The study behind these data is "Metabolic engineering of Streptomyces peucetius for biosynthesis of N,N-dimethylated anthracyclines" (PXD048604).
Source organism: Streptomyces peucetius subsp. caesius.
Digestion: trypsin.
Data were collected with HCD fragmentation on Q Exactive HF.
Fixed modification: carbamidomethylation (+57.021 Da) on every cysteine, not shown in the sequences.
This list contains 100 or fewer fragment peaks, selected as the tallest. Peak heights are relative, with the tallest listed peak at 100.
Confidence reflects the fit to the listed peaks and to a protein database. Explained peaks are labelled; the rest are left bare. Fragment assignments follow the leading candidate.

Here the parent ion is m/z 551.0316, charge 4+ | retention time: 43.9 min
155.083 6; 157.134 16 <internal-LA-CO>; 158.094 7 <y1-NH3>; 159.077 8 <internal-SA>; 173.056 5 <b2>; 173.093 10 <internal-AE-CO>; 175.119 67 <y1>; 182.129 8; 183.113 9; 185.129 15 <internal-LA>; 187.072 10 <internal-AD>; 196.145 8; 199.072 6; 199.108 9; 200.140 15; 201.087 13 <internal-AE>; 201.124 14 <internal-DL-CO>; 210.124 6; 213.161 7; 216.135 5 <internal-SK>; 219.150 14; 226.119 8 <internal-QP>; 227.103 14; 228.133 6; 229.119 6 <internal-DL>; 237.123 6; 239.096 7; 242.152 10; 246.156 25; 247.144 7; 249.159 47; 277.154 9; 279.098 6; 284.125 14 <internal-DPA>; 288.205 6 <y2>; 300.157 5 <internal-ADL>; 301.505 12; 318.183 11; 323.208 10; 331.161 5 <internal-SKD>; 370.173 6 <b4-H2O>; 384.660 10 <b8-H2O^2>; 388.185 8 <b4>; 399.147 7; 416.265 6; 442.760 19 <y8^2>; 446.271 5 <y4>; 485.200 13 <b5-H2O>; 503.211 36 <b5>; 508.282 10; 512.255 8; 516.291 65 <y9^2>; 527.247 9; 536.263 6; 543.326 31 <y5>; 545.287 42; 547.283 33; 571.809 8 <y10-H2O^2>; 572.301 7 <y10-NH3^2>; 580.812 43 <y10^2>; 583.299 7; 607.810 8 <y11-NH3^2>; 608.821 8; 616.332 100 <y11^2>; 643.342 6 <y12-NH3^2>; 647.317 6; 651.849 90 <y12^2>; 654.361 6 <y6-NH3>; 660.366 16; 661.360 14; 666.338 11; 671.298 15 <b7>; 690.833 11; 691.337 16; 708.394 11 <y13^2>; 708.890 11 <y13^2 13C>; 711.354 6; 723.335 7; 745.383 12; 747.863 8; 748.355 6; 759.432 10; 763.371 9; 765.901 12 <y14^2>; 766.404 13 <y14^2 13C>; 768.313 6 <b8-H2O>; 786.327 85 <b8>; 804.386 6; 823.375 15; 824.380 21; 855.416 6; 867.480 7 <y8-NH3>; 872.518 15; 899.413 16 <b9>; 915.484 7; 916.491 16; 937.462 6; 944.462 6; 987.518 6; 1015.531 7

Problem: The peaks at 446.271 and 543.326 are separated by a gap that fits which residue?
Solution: A residue mass of 97.053, that of proline (P), matches the observed gap of 97.055.

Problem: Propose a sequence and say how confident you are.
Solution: DGSKDPADLAAEFGRQPSAIR
Confidence: firm, 99%